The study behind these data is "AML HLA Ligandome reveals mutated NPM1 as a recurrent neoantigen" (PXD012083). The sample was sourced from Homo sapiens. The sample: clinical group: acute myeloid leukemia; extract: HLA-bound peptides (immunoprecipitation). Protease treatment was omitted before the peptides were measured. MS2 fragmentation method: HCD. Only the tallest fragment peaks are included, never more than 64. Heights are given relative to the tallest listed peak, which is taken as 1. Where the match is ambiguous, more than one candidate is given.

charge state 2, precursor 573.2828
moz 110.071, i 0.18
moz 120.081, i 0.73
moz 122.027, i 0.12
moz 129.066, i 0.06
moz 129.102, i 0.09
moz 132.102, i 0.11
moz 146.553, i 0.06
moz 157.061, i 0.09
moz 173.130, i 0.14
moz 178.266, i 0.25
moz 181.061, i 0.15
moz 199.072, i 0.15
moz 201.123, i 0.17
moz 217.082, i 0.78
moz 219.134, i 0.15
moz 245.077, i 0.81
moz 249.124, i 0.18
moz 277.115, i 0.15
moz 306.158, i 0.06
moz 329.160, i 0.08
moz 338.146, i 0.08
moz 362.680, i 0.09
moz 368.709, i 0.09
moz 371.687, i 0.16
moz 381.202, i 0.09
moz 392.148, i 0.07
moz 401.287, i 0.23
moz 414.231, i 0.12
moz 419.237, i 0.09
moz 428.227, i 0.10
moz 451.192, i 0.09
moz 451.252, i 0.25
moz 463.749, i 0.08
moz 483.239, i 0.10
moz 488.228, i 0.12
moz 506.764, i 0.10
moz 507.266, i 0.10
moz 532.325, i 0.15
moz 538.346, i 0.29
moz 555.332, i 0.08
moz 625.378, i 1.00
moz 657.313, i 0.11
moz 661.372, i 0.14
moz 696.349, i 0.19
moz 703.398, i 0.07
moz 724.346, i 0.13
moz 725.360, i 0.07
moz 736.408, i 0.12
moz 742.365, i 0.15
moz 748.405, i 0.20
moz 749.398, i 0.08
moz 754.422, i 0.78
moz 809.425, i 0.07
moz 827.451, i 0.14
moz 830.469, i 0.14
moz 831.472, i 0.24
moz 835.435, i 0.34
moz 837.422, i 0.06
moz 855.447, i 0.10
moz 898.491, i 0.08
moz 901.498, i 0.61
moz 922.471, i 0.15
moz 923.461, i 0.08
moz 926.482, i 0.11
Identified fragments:
H immonium 110.07
F immonium 120.08
y1 132.10
a2 217.08
b2 245.08
y6-H2O 2+ 368.71
SHR internal 381.20
b3 392.15
y3 401.29
b7 2+ 451.19
y7 2+ 451.25
y8-H2O 2+ 506.76
y8-H2O 2+ isotope 507.27
y4 538.35
y5 625.38
y6-H2O 736.41
y6 754.42
y7 901.50
What it could be:
- DEFESHRIL | 0.99
Formula: C50H76N14O17 | Monoisotopic mass: 1144.5513 Da | Error: -0.2 ppm | Bond coverage: 7 of 8 | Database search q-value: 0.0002 | Protein match: AP-4 complex subunit mu-1 (AP4M1, O00189) | Protein positions: 262-270 | Protein's organism: Homo sapiens | Order not shown by the fragments: D1-E2